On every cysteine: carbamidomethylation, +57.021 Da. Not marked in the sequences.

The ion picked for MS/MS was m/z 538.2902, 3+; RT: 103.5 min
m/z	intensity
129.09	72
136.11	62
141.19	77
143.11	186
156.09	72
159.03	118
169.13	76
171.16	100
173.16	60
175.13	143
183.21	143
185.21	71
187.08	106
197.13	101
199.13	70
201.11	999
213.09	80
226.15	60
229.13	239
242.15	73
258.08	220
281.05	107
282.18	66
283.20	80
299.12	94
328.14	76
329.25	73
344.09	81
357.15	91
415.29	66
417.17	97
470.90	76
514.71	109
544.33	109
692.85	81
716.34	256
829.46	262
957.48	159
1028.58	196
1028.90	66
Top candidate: DLDAAVAQLGDALGKR, probability 99%
Modified residues: none | Monoisotopic mass: 1611.8580 Da | Explained intensity: 50% | Bonds covered: 8 of 15 | Organism: Prymnesium parvum | Neutral mass: 1611.849 Da | Residues the ladder does not order: D1-L2, A4-V6, G10-D11, A12-K15
Marked peaks:
129.09	72	n/a
136.11	62	n/a
141.19	77	n/a
143.11	186	n/a
156.09	72	n/a
159.03	118	n/a
169.13	76	n/a
171.16	100	n/a
173.16	60	n/a
175.13	143	y1
183.21	143	n/a
185.21	71	n/a
187.08	106	n/a
197.13	101	n/a
199.13	70	n/a
201.11	999	a2
213.09	80	n/a
226.15	60	n/a
229.13	239	b2
242.15	73	n/a
258.08	220	n/a
281.05	107	n/a
282.18	66	n/a
283.20	80	n/a
299.12	94	n/a
328.14	76	n/a
329.25	73	n/a
344.09	81	b3
357.15	91	n/a
415.29	66	n/a
417.17	97	n/a
470.90	76	n/a
514.71	109	y10^2+
544.33	109	y5
692.85	81	y14^2+
716.34	256	y7
829.46	262	y8
957.48	159	y9
1028.58	196	y10
1028.90	66	n/a

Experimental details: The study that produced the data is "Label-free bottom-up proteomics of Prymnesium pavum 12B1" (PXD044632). organism=Prymnesium parvum. Sample details: strain: 12B1; material: lyophilized cell pellet; extract: tryptic peptides (urea/SDS lysate). Digestion was done with trypsin. Precursors were fragmented using HCD; instrument: Orbitrap Fusion. Fragment m/z values are accurate only to about 0.5.